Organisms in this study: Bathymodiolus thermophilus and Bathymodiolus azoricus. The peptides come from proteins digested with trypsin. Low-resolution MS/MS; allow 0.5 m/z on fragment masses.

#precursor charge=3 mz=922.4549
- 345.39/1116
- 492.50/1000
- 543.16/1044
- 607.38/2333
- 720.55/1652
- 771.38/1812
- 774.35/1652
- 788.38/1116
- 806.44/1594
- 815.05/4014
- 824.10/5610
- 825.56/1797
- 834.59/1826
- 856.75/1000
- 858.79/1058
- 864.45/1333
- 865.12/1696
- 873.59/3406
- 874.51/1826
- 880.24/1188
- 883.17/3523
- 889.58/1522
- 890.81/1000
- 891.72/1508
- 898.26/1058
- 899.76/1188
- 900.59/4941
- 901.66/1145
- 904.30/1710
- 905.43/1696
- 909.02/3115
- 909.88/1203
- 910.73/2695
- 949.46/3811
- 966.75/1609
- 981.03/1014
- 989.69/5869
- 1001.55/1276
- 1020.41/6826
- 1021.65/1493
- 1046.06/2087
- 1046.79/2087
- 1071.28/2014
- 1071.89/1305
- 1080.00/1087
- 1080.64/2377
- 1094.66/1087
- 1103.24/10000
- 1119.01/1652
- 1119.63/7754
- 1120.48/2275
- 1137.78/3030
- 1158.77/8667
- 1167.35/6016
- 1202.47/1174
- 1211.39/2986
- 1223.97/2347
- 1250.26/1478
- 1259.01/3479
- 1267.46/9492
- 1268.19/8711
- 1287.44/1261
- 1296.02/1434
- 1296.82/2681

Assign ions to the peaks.
345.39 y(3) +IGR
607.38 y(5) +DM[+15.9949]
720.55 y(6) +L
834.59 y(7) +N
949.46 y(8) +D
1020.41 y(9) +A
1119.63 y(10) +V
825.56 y(15)++
883.17 y(16)++ +D
989.69 y(18)++ +NV
1046.06 y(19)++ +L
1103.24 y(20)++ +N
1167.35 y(21)++ +Q
1223.97 y(22)++ +I
788.38 b(7)
1001.55 b(9) +NV
774.35 b(14)++
824.10 b(15)++ +V
873.59 b(16)++ +V
909.02 b(17)++ +A
966.75 b(18)++ +D
1080.00 b(20)++ +NL
1137.78 b(21)++ +D
1211.39 b(22)++ +M[+15.9949]
1267.46 b(23)++ +I
1296.02 b(24)++ +G
771.38 b(7)-NH3
815.05 b(15)-H2O++
1071.28 b(20)-H2O++
1120.48 y(10) iso1

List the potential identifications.
GDFIQNLNVDSDKTVVADNLDM[+15.9949]IGR, 99%

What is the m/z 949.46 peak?
m/z: 949.46 | Ion: y(8) | Description: the last 8 residues (DNLDMIGR), charge 1+

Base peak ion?
At m/z 1103.24: y(20)++, corresponding to the last 20 residues (NLNVDSDKTVVADNLDMIGR), charge 2+.

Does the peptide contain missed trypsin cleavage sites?
1 left uncut: after K13.